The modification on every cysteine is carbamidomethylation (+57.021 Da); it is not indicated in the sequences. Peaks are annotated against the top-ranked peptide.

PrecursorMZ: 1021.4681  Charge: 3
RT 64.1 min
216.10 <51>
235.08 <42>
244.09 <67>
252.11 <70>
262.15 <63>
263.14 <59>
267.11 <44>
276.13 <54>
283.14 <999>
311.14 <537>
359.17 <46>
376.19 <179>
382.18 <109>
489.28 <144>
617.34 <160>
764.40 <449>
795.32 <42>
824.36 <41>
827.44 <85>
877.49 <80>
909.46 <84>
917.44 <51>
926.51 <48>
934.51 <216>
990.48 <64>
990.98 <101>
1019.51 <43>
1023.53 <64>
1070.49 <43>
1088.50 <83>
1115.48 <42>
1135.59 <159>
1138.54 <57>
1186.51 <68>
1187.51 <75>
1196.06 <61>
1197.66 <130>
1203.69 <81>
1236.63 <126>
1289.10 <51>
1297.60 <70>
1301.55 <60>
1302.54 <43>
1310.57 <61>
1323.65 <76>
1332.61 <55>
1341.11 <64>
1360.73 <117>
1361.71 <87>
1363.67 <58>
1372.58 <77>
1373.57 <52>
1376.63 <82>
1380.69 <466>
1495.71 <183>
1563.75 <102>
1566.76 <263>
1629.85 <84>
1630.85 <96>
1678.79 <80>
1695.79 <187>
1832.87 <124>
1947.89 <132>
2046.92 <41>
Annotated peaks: 262.15 is y2 +SR, 376.19 is y3 +N, 489.28 is y4 +I, 617.34 is y5 +Q, 764.40 is y6 +F, 877.49 is y7 +I, 934.51 is y8 +G, 1135.59 is y10 +NS, 1236.63 is y11 +T, 1323.65 is y12 +S, 1380.69 is y13 +G, 1495.71 is y14 +D, 1566.76 is y15 +A, 1695.79 is y16 +E, 1832.87 is y17 +H, 1947.89 is y18 +D, 1138.54 is y22++, 1297.60 is y25++ +GFN, 1341.11 is y26++ +S, 1376.63 is y27++ +A, 311.14 is b2 +YF, 382.18 is b3 +A, 359.17 is y3-NH3, 1363.67 is y13-NH3, 1289.10 is y25-NH3++, 1332.61 is y26-NH3++, 283.14 is a2, 216.10 is internal-NT, 244.09 is internal-ADG, 267.11 is internal-HE, 276.13 is internal-FQ
Plausible peptides:
1. YFASGFNTGAVDHEADGSTNSGIFQINSR, probability 99%
Mods: none; Monoisotopic mass: 3061.3802 Da; Intensity explained: 70%; Cleavage: one end was not made by the enzyme; Order not fixed by the main ion series: Y1-F2, G5-N7, T8-V11, N20-S21, S28-R29

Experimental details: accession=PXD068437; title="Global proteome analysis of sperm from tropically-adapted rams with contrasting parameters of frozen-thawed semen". Organism of origin: Ovis aries. Sample conditions: strain: hair sheep. The proteins had been digested by trypsin. The measurements were made on Q Exactive Plus.